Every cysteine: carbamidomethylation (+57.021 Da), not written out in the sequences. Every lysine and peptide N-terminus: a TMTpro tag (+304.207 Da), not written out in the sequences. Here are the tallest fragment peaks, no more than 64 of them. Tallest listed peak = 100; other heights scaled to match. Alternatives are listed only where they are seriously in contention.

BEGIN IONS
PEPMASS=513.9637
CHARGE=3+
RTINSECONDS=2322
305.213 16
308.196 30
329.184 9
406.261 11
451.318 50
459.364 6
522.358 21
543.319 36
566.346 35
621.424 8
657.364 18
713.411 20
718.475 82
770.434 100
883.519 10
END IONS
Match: THNIGFDK (prob. 99%)
Chemical formula: C57[13C]14H112N14[15N]4O19; Calculated mass: 1538.8702 Da; Error: -0.6 ppm; Backbone bonds with an ion: 6 of 7; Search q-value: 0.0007; From protein: Nucleolar protein 8 (NOL8, Q76FK4); Residues: 688-695; Protein's organism: Homo sapiens; Neutral mass: 1538.869 Da; Order taken from the database: I4-G5
Fragment ions:
305.213 → whole tag
329.184 → b3^2
406.261 → b1
451.318 → y1
543.319 → b2
566.346 → y2
657.364 → b3
713.411 → y3
883.519 → y5

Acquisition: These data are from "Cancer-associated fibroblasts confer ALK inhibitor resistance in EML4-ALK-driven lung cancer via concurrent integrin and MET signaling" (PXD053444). Sample source (organism): Homo sapiens. Recorded for this sample: run type: fraction series; extract: whole proteome (no phospho-enrichment); tmt channels: vehicle (DMSO) or ALK inhibitor (AL1), monoculture or coculture with fibroblasts, 4 replicates each; fraction: 17. Cleavage enzyme: trypsin. Source instrument: Q Exactive.